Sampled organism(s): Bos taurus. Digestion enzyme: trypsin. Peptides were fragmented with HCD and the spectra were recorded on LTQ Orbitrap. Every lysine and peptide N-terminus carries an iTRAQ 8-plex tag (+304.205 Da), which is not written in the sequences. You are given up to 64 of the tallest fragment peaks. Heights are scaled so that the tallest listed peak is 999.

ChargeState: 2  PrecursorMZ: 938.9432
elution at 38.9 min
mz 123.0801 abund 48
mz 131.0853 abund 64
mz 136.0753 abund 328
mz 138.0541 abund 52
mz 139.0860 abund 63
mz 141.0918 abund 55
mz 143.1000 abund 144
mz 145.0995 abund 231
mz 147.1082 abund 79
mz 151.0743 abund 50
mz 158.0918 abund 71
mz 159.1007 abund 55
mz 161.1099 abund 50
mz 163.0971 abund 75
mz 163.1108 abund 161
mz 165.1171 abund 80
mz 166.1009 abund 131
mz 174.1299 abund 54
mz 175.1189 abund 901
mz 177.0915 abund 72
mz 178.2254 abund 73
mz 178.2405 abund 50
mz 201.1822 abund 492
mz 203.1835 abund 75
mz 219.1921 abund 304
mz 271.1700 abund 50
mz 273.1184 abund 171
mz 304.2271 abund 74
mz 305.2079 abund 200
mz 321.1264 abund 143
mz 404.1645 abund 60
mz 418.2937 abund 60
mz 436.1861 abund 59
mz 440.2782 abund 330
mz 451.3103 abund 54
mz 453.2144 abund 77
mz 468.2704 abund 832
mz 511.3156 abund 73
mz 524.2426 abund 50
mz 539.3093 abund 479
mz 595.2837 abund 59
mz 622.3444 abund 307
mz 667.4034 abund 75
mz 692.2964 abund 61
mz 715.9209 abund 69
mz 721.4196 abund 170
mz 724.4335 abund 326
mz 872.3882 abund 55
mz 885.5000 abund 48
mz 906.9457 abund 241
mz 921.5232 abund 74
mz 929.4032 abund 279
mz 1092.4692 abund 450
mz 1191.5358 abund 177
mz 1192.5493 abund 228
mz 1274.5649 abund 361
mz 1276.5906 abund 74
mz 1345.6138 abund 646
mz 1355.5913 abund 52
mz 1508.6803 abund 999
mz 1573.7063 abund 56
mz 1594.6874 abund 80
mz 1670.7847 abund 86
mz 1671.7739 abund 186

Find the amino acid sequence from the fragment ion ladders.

Since the precursor at m/z 938.9432 has charge 2+, its neutral mass is 1875.872 Da.

y-ion ladder, read starting at the C-terminus, from H2O plus a proton (19.018):
y1 175.1189: +156.1011 = R
y3 453.2144: +278.0955 = a gap that may be D + Y, or F + M, or M + M(+15.99) (this step gives no order)
y4 524.2426: +71.0282 = A
y5 595.2837: +71.0411 = A
y7 872.3882: +277.1045 = a gap that may be N + Y (this step gives no order)
y8 929.4032: +57.0150 = G
y9 1092.4692: +163.0660 = Y
y10 1191.5358: +99.0666 = V
Step from the last y ion to MH+: 685.34 = an unread stretch

b ions read from the N-terminal end; the starting point is a proton (1.007):
b1 468.2704: +467.2631 = Y with the terminal +304.21
b2 539.3093: +71.0389 = A

Given the precursor mass, the b ion at 539.3093 and the y ion at 1191.5358 break bonds that are 147.04 apart: M(+15.99)

These singly charged ions give only part of the sequence: YAM[+15.9949]VYG(277.1045 Da)AA(278.0955 Da)R.

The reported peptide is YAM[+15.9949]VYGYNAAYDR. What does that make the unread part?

277.1045 = YN (calculated 277.106)
278.0955 = YD (calculated 278.090)
Calculated mass 1875.877 Da; observed 1875.872 Da.

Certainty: firm, 99%
Assignments:
  136.0753 Imm-Y
  158.0918 y1-NH3
  175.1189 y1
  273.1184 y2-NH3
  436.1861 y3-NH3
  440.2782 a1
  453.2144 y3
  468.2704 b1
  511.3156 a2
  524.2426 y4
  539.3093 b2
  595.2837 y5
  622.3444 b3-CH4SO
  692.2964 y6-NH3
  721.4196 b4-CH4SO
  872.3882 y7
  906.9457 precursor-CH4SO++
  929.4032 y8
  1092.4692 y9
  1191.5358 y10
  1192.5493 y10 isotope
  1274.5649 y11-CH4SO
  1345.6138 y12-CH4SO